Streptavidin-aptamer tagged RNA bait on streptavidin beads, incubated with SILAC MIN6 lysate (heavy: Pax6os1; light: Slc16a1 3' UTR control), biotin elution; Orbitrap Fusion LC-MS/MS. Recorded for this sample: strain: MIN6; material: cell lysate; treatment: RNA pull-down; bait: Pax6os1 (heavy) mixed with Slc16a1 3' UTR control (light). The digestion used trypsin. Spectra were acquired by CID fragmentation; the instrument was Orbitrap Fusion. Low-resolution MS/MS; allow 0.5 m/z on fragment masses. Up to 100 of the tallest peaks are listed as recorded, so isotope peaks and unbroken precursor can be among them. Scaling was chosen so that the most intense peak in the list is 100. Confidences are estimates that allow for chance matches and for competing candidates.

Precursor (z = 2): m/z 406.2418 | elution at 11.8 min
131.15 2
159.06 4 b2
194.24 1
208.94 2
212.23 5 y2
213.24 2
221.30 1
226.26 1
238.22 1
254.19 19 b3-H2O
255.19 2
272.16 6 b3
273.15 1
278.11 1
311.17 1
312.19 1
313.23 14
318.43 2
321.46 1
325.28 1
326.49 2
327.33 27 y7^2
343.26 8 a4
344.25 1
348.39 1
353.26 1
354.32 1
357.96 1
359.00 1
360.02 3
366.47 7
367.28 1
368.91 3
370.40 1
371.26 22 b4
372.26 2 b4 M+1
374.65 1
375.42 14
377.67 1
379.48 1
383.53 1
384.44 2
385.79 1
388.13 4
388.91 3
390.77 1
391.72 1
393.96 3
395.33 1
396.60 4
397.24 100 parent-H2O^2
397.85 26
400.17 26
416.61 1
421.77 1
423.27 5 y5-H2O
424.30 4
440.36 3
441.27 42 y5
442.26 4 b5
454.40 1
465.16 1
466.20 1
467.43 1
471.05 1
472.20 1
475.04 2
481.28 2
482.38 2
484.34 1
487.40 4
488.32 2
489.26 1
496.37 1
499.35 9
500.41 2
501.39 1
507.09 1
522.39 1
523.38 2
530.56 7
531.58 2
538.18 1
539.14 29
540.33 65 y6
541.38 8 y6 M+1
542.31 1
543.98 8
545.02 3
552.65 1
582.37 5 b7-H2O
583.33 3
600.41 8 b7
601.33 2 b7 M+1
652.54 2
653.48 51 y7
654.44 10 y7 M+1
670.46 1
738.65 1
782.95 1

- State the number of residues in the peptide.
  It has 9 residues.

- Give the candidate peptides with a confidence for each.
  {"ASIVAASGK(+8.01)": "99%"}

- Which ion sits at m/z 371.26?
  m/z 371.26 is b4: the first 4 residues (ASIV), charge 1+.

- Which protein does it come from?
  G protein-regulated inducer of neurite outgrowth 3 (Gprin3, Q8BWS5), residues 13 to 21.